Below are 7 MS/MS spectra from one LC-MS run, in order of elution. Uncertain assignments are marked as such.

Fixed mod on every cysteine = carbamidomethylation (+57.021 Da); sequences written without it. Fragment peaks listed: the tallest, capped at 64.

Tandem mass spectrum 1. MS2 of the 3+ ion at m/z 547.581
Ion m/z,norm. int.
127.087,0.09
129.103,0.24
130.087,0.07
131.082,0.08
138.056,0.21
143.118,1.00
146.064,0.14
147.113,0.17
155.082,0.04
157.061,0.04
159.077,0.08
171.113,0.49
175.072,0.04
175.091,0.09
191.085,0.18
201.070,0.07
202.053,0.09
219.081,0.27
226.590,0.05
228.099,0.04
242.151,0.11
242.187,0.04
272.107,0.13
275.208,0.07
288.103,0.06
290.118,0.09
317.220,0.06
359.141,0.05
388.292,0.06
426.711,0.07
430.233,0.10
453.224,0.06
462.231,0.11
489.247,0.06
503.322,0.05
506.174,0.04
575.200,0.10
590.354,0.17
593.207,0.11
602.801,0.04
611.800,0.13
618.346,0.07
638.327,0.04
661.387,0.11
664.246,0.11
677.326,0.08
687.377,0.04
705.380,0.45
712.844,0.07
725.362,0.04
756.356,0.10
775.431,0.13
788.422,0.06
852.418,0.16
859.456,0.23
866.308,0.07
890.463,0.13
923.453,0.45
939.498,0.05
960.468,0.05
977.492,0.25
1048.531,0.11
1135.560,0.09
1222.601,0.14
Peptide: no reliable match

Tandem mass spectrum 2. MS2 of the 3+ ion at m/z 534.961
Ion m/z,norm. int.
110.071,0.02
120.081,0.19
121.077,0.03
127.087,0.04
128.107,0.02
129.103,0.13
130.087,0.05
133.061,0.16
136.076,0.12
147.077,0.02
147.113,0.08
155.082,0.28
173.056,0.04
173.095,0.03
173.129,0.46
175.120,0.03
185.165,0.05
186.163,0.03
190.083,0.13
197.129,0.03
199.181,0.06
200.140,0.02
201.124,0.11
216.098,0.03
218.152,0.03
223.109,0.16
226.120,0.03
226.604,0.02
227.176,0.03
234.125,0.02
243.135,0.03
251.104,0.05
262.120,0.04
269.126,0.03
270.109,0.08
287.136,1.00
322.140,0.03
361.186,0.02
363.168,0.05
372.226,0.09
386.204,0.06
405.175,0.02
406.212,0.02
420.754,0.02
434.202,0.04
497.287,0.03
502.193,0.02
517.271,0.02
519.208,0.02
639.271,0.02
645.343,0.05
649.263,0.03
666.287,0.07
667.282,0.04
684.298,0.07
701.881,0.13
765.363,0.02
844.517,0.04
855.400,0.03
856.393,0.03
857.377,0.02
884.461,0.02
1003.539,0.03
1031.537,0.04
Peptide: TVISDRPLW[+15.9949]FPGAK [unlikely, 35%]
Peak labels: 147.113: y1, 218.152: y2, 372.226: y4, 361.186: y6++, 645.343: y11++, 701.881: y12++, 201.124: b2, 129.103: y1-H2O, 130.087: y1-NH3, 200.140: y2-H2O, 173.129: a2, 226.120: internal-PGA, 120.081: imm(F)

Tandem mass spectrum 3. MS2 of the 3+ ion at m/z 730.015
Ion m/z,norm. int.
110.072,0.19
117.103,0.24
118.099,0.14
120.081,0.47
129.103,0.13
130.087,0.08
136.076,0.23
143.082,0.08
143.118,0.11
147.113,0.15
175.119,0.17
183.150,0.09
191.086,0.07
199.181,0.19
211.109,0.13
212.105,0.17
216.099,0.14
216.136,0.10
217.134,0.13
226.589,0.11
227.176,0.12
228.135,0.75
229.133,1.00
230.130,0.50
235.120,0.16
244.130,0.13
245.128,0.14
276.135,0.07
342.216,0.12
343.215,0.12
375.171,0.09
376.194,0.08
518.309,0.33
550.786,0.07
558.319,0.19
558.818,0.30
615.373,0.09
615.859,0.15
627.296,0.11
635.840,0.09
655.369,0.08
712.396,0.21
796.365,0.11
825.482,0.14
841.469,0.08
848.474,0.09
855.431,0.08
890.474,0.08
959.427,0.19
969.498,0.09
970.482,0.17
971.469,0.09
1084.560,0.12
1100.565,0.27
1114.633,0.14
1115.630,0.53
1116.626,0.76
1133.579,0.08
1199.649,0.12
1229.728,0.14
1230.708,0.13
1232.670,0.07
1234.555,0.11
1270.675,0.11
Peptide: AGSMDNGDGIAVGW[+31.9898]LGHPVFR [possible, 40%]
Peak labels: 175.119: y1, 518.309: y4, 655.369: y5, 712.396: y6, 825.482: y7, 1100.565: y9, 550.786: y9++, 1199.649: y10, 1270.675: y11, 635.840: y11++, 216.099: b3, 855.431: y16-NH3++, 228.135: internal-AVG, 110.072: imm(H), 120.081: imm(F)

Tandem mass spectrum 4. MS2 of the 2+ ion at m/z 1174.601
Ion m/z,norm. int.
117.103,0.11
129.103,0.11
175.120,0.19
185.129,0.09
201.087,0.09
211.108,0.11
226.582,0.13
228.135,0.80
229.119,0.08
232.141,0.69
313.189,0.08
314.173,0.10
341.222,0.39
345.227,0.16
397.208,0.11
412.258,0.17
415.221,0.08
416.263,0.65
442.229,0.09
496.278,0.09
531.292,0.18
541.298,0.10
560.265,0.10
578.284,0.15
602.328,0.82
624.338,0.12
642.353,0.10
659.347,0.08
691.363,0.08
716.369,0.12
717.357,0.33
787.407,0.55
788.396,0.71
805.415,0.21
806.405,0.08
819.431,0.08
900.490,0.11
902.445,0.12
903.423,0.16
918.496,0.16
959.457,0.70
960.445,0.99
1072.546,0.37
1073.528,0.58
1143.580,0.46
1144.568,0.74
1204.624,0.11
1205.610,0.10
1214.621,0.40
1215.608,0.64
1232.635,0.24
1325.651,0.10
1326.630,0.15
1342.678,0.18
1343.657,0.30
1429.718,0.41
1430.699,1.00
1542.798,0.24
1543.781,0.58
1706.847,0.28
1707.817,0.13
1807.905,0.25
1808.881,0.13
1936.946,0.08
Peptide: VQLAETYLSQAALGDAN[+0.9840]ADAIGR [confident, 99%]
Calculated mass: 2347.1656 Da
Peak labels: 175.120: y1, 232.141: y2, 345.227: y3, 416.263: y4, 531.292: y5, 602.328: y6, 717.357: y7, 788.396: y8, 903.423: y9, 960.445: y10, 1073.528: y11, 1144.568: y12, 1215.608: y13, 1343.657: y14, 1430.699: y15, 1543.781: y16, 1706.847: y17, 1807.905: y18, 1936.946: y19, 228.135: b2, 341.222: b3, 412.258: b4, 541.298: b5, 642.353: b6, 805.415: b7, 918.496: b8, 1204.624: b11, 1325.651: y14-H2O, 1326.630: y14-NH3, 211.108: b2-NH3, 624.338: b6-H2O, 787.407: b7-H2O, 900.490: b8-H2O, 1542.798: b15-H2O, 185.129: internal-LA, 201.087: internal-AE, 313.189: internal-QLA, 314.173: internal-LAE, 415.221: internal-LAET, 442.229: internal-QLAE

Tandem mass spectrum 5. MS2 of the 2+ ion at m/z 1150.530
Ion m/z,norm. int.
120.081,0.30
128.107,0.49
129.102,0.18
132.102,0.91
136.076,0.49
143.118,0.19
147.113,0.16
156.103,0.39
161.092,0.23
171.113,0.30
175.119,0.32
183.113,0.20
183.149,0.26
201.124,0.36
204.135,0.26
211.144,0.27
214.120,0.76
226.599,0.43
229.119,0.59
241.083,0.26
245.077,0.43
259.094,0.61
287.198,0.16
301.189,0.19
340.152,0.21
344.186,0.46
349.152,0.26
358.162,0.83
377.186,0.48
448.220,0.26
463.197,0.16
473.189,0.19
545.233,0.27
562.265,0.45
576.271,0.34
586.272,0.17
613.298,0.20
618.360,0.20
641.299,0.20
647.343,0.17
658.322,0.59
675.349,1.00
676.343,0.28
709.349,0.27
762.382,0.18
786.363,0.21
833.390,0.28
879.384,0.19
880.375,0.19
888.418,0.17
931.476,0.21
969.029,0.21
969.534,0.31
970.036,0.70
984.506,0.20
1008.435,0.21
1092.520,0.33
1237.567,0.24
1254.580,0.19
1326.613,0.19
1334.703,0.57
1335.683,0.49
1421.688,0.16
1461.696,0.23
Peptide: VNYANISTNN[+0.9840]YALDEVEEVAA [possible, 45%] / VNYANISTN[+0.9840]NYALDEVEEVAA [unlikely, 30%] / VNYANISTNNYALDEVEEVAA at M+1 [unlikely, 5%]
Peak labels for the leading candidate: 161.092: y2, 214.120: b2, 377.186: b3, 448.220: b4, 562.265: b5, 675.349: b6, 762.382: b7, 1326.613: b12, 545.233: b5-NH3, 658.322: b6-NH3, 1237.567: b11-H2O, 1421.688: b13-H2O, 340.152: internal-LDE-H2O, 349.152: internal-NYA, 358.162: internal-LDE, 463.197: internal-NYAN, 473.189: internal-DEVE, 136.076: imm(Y)

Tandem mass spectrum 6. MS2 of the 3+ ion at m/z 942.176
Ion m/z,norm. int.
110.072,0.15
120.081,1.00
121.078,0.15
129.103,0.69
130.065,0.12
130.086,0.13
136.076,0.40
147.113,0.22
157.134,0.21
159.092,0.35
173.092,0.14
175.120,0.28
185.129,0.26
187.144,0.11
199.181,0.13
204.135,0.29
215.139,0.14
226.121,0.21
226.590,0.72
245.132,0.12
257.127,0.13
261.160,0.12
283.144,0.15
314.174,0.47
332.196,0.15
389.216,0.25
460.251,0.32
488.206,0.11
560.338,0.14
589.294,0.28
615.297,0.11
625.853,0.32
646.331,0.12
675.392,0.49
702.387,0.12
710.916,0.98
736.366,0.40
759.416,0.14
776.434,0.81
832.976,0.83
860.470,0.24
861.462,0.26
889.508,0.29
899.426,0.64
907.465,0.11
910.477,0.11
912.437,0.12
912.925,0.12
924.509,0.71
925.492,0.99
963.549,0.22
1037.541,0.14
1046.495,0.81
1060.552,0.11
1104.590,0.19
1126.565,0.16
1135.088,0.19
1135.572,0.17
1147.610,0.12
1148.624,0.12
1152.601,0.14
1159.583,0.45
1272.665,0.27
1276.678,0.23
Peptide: LAEIKHSRLAMVAMLIFYFEAGQGK at M+1 [confident, 99%]
Calculated mass: 2822.4975 Da
Peak labels: 147.113: y1, 204.135: y2, 332.196: y3, 389.216: y4, 460.251: y5, 589.294: y6, 736.366: y7, 899.426: y8, 1046.495: y9, 1159.583: y10, 1272.665: y11, 1135.088: y20++, 185.129: b2, 314.174: b3, 560.338: b10++, 625.853: b11++, 675.392: b12++, 710.916: b13++, 776.434: b14++, 832.976: b15++, 889.508: b16++, 129.103: y1-H2O, 130.086: y1-NH3, 1126.565: y20-NH3++, 702.387: b13-NH3++, 157.134: a2, 245.132: internal-ML, 257.127: internal-AGQ, 261.160: internal-IF, 110.072: imm(H), 120.081: imm(F), 136.076: imm(Y)

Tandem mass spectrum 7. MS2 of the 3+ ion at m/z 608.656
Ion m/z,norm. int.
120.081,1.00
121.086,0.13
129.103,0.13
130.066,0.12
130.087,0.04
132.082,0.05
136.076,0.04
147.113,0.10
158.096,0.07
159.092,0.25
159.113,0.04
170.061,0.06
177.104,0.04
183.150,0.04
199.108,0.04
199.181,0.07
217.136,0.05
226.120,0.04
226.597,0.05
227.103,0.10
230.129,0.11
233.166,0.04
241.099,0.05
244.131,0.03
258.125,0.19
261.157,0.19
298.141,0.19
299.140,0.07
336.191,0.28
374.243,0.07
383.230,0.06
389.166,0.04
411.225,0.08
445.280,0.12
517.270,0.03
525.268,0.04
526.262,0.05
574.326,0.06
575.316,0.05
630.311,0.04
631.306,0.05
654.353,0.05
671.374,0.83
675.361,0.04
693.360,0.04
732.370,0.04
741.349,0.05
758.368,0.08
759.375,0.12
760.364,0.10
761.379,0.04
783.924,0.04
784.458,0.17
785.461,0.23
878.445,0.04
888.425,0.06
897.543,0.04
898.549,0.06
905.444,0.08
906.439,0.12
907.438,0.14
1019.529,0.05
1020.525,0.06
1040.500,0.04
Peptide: none found

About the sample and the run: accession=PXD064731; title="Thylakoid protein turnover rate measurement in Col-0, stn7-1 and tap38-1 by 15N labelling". Organism: Arabidopsis thaliana. Recorded for this sample: strain: Col-0; genotype: wild type; treatment: 15N metabolic labelling. Enzyme: trypsin. Fragmentation by HCD; spectra measured on Orbitrap Exploris 240.